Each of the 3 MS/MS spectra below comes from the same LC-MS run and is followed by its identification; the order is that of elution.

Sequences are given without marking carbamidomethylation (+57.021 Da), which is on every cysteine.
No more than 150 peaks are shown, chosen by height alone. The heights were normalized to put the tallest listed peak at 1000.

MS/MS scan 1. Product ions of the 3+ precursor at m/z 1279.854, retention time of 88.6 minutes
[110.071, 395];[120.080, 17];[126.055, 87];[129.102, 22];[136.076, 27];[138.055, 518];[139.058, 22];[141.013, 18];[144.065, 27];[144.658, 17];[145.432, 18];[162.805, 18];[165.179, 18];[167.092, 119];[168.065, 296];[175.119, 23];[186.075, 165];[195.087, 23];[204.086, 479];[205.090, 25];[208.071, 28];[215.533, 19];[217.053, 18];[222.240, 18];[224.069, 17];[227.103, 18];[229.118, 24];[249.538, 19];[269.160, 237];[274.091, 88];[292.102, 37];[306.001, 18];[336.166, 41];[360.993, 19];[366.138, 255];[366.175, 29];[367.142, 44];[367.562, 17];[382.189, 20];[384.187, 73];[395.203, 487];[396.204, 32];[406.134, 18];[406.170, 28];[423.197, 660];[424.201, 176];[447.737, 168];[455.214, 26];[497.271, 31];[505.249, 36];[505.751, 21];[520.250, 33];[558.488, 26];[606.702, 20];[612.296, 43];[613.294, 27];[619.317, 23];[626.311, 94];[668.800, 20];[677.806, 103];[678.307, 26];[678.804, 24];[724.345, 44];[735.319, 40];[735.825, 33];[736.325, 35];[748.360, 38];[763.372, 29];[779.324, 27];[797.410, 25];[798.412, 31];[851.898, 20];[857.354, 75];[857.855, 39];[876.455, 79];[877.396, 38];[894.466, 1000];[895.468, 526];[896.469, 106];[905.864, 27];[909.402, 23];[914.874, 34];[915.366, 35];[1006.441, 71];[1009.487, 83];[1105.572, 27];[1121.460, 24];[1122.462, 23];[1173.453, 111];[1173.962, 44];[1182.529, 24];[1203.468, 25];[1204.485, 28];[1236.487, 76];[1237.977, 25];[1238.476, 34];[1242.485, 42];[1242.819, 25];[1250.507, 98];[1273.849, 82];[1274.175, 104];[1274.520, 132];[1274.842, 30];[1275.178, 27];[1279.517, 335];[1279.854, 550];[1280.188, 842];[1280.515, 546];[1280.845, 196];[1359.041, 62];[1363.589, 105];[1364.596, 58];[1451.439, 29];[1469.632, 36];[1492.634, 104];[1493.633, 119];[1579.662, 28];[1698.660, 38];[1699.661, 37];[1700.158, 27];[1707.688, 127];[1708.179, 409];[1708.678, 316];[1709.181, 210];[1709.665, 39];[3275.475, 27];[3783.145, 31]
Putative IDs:
1. DLGHPVEEEDELESGDQ(+0.98)EDEDDESEDPGKDLDHI (0.95)
Fragment ions:
- 110.071: imm. H
- 167.092: internal-GH-CO
- 195.087: internal-GH
- 229.118: b2
- 269.160: y2
- 366.175: y3-H2O
- 384.187: y3
- 395.203: a4
- 396.204: a4 M+1
- 423.197: b4
- 424.201: b4 M+1
- 447.737: y8++
- 455.214: internal-PVEE
- 497.271: y4
- 505.249: y9++
- 505.751: y9++ M+1
- 520.250: b5
- 612.296: y5
- 613.294: y5 M+1
- 619.317: b6
- 626.311: internal-PGKDLD
- 668.800: y12-H2O++
- 677.806: y12++
- 678.307: y12++ M+1
- 678.804: y12++ M+2
- 735.319: y13++
- 735.825: y13++ M+1
- 736.325: y13++ M+2
- 748.360: b7
- 797.410: y7
- 857.354: y15++
- 857.855: y15++ M+1
- 876.455: y8-H2O
- 877.396: b8
- 894.466: y8
- 895.468: y8 M+1
- 896.469: y8 M+2
- 905.864: y16-H2O++
- 914.874: y16++
- 1006.441: b9
- 1009.487: y9
- 1121.460: b10
- 1122.462: b10 M+1
- 1173.453: y21++
- 1173.962: y21++ M+1
- 1237.977: y22++
- 1238.476: y22++ M+1
- 1250.507: b11
- 1273.849: parent-H2O+++
- 1274.175: parent-H2O+++ M+1
- 1274.520: parent-H2O+++ M+2
- 1359.041: y24++
- 1363.589: b12
- 1364.596: b12 M+1
- 1469.632: y13
- 1492.634: b13
- 1493.633: b13 M+1
- 1579.662: b14
- 1708.179: y30++
- 1708.678: y30++ M+1
- 1709.181: y30++ M+2

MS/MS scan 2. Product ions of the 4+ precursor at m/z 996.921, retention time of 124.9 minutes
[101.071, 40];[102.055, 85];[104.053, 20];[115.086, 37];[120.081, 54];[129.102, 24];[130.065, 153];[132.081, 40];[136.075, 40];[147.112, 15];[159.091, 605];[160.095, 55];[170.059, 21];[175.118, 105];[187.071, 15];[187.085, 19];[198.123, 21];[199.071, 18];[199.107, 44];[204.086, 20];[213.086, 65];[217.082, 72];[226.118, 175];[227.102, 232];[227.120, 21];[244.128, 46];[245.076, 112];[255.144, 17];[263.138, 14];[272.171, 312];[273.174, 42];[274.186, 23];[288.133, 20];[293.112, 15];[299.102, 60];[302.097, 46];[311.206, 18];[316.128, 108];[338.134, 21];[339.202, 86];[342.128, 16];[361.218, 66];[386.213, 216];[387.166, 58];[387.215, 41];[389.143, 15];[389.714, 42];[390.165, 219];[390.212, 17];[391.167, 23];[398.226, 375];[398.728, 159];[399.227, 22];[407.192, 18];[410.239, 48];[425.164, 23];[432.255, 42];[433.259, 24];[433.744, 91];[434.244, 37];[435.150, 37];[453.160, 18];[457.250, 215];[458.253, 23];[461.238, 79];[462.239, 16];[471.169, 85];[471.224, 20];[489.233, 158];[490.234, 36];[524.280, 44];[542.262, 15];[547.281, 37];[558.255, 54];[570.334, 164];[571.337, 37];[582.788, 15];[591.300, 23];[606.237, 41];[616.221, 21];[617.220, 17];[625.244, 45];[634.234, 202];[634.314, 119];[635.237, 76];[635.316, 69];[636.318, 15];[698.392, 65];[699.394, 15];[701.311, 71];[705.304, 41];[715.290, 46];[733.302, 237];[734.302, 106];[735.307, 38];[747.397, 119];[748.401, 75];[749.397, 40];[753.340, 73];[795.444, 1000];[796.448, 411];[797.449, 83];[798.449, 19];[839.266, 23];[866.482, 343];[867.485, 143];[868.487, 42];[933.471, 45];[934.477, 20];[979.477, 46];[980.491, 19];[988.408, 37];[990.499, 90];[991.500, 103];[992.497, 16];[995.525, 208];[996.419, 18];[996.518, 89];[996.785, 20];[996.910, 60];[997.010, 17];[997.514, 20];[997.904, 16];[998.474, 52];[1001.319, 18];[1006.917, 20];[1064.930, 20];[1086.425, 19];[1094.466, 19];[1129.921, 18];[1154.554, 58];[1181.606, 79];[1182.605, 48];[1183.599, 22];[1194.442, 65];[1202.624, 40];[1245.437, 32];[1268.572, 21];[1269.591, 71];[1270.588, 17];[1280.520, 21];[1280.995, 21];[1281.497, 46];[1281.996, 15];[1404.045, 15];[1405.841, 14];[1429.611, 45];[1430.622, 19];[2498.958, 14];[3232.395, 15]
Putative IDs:
1. DEPEYVPDPDAEKPEDWDEDMDGEWEAPQIANPR (0.90)
Fragment ions:
- 101.071: imm. Q
- 102.055: imm. E
- 104.053: imm. M
- 136.075: imm. Y
- 159.091: imm. W
- 160.095: imm. W M+1
- 175.118: y1
- 187.071: internal-DA
- 198.123: internal-PQ-CO
- 199.107: internal-EP-CO
- 213.086: internal-PD
- 217.082: a2
- 226.118: internal-PQ
- 227.102: internal-EP
- 227.120: internal-PQ M+1
- 245.076: b2
- 255.144: y2-NH3
- 263.138: internal-YV
- 272.171: y2
- 273.174: y2 M+1
- 288.133: internal-EW-CO
- 293.112: internal-EY
- 302.097: internal-DGE
- 316.128: internal-EW
- 339.202: internal-PQI
- 342.128: b3
- 386.213: y3
- 387.166: internal-WEA
- 387.215: y3 M+1
- 389.714: y7-NH3++
- 390.165: internal-PEY
- 390.212: y7-NH3++ M+1
- 391.167: internal-PEY M+1
- 398.226: y7++
- 398.728: y7++ M+1
- 399.227: y7++ M+2
- 410.239: internal-APQI
- 425.164: internal-PDPD
- 433.744: y8++
- 434.244: y8++ M+1
- 453.160: b4-H2O
- 457.250: y4
- 458.253: y4 M+1
- 471.169: b4
- 489.233: internal-PEYV
- 490.234: internal-PEYV M+1
- 524.280: internal-PQIAN
- 570.334: y5
- 571.337: y5 M+1
- 582.788: y10-NH3++
- 591.300: y10++
- 606.237: a5
- 616.221: b5-H2O
- 617.220: b5-H2O M+1
- 625.244: internal-PDPDAE
- 634.234: b5
- 635.237: b5 M+1
- 698.392: y6
- 699.394: y6 M+1
- 701.311: internal-PEYVPD
- 705.304: a6
- 715.290: b6-H2O
- 733.302: b6
- 734.302: b6 M+1
- 735.307: b6 M+2
- 795.444: y7
- 796.448: y7 M+1
- 797.449: y7 M+2
- 798.449: y7 M+3
- 866.482: y8
- 867.485: y8 M+1
- 868.487: y8 M+2
- 1006.917: b17++
- 1181.606: y10
- 1182.605: y10 M+1
- 1183.599: y10 M+2

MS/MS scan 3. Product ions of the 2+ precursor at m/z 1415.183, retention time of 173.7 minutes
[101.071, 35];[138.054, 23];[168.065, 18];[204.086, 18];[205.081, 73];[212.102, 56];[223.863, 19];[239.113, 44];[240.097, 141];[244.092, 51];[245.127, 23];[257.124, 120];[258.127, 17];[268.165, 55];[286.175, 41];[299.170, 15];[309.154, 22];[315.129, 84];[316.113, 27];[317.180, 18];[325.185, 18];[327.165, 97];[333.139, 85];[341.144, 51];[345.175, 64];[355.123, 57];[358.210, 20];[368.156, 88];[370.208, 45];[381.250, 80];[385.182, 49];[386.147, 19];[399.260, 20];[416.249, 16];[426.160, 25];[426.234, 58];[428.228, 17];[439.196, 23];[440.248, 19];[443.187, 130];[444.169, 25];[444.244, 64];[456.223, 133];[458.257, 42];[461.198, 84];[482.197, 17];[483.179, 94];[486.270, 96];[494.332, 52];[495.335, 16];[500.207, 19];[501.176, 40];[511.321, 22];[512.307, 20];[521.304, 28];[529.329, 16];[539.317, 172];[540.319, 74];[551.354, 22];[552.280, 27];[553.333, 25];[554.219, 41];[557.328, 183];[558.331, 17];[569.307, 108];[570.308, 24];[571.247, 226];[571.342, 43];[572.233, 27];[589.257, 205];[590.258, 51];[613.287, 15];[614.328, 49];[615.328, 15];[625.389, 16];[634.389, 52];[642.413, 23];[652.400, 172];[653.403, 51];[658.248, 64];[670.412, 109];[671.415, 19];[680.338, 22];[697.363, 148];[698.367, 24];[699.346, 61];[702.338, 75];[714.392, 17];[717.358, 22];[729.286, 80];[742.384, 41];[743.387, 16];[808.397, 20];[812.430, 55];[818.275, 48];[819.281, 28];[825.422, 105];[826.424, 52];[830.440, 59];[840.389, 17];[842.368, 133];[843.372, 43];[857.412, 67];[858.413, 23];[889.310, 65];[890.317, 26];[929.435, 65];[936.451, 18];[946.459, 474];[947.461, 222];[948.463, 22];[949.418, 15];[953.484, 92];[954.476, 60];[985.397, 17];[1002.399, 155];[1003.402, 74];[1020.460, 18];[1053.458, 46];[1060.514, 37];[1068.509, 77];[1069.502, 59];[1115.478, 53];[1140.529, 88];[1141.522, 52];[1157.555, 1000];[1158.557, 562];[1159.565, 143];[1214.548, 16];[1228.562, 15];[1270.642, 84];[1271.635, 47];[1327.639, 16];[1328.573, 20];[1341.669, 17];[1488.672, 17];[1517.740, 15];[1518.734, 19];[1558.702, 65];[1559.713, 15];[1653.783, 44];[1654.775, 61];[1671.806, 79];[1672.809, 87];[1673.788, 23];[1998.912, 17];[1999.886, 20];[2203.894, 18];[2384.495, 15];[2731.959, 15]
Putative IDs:
1. GTSVVLICPQDGMEAIPNPFIQQQDA selected as M+1 (0.90)
Fragment ions:
- 101.071: imm. Q
- 205.081: y2
- 212.102: internal-PN
- 244.092: internal-QD
- 245.127: internal-PF
- 257.124: internal-QQ
- 258.127: internal-QQ M+1
- 268.165: internal-SVV-H2O
- 286.175: internal-SVV
- 309.154: internal-PNP
- 315.129: y3-H2O
- 316.113: y3-NH3
- 317.180: a4
- 325.185: internal-IPN
- 327.165: b4-H2O
- 333.139: y3
- 341.144: internal-PQD
- 345.175: b4
- 358.210: internal-PFI
- 370.208: internal-IQQ
- 385.182: internal-QQQ
- 386.147: internal-CPQ
- 399.260: internal-SVVL
- 416.249: a5
- 426.234: b5-H2O
- 443.187: y4-H2O
- 444.169: y4-NH3
- 444.244: b5
- 456.223: internal-PNPF
- 461.198: y4
- 486.270: internal-VLIC
- 500.207: internal-QQQD
- 501.176: internal-CPQD
- 529.329: a6
- 539.317: b6-H2O
- 540.319: b6-H2O M+1
- 557.328: b6
- 558.331: b6 M+1
- 569.307: internal-PNPFI
- 570.308: internal-PNPFI M+1
- 571.247: y5-H2O
- 572.233: y5-NH3
- 589.257: y5
- 590.258: y5 M+1
- 614.328: internal-PFIQQ
- 615.328: internal-PFIQQ M+1
- 642.413: a7
- 652.400: b7-H2O
- 653.403: b7-H2O M+1
- 658.248: internal-PQDGME
- 670.412: b7
- 671.415: b7 M+1
- 697.363: internal-PNPFIQ
- 698.367: internal-PNPFIQ M+1
- 702.338: y6
- 742.384: internal-PFIQQQ
- 743.387: internal-PFIQQQ M+1
- 812.430: b8-H2O
- 830.440: b8
- 929.435: y8-NH3
- 946.459: y8
- 947.461: y8 M+1
- 948.463: y8 M+2
- 1140.529: y10-NH3
- 1157.555: y10
- 1158.557: y10 M+1
- 1159.565: y10 M+2
- 1270.642: y11
- 1271.635: y11 M+1
- 1341.669: y12
- 1653.783: b16-H2O
- 1654.775: b16-NH3
- 1671.806: b16
- 1672.809: b16 M+1
- 1998.912: y18

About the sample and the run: Sample from Homo sapiens. Sample details: method: strong cation exchange fractionation; extract: strong cation exchange peptide fraction; fraction: SCX fraction 3. Fragmentation was carried out by HCD.